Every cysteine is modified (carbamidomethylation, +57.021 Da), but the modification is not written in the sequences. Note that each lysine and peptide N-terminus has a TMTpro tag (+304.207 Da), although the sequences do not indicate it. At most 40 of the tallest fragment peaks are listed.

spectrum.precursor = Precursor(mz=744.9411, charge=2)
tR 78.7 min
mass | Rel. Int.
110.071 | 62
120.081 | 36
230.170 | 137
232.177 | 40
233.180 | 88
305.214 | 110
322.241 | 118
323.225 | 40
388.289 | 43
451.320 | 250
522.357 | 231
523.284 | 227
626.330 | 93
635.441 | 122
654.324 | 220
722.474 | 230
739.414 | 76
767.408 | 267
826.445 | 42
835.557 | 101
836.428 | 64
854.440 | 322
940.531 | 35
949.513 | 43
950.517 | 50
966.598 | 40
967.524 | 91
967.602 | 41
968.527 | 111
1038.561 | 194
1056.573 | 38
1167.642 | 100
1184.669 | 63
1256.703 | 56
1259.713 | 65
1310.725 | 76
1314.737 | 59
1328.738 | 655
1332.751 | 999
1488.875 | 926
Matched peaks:
| m/z | ion |
|---|---|
| 451.320 | y1 |
| 522.357 | y2 |
| 635.441 | y3 |
| 722.474 | y4 |
| 835.557 | y5 |
| 966.598 | y6 |
| 523.284 | b1 |
| 654.324 | b2 |
| 767.408 | b3 |
| 854.440 | b4 |
| 967.524 | b5 |
| 1038.561 | b6 |
| 836.428 | b4-18 |
| 949.513 | b5-18 |
| 626.330 | a2 |
| 739.414 | a3 |
| 826.445 | a4 |
| 1488.875 | precursor |
| 305.214 | tag ion |
| 950.517 | b5-18 13C |
| 967.602 | y6 13C |
| 968.527 | b5 13C |
Peptide candidates:
- W[Dioxidation]MLSLAK, highly likely
Modifications: dioxidation on W1 | Elemental formula: C56[13C]14H115N11[15N]4O17S | Source protein: 2',3'-cyclic-nucleotide 3'-phosphodiesterase (Cnp, P13233) | Location: 379-385 | Organism: Rattus norvegicus | Precursor neutral mass: 1487.868 Da | Order not shown by the fragments: none

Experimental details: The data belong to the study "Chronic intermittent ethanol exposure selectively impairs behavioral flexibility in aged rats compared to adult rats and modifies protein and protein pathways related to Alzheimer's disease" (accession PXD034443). Source organism: Rattus norvegicus. Sample conditions: material: hippocampus; time: aged (70 weeks old at start); tmt mix: ethanol gavage and water gavage rats; fraction: 17. Digested with trypsin. The experiment used Q Exactive HF as its mass spectrometer.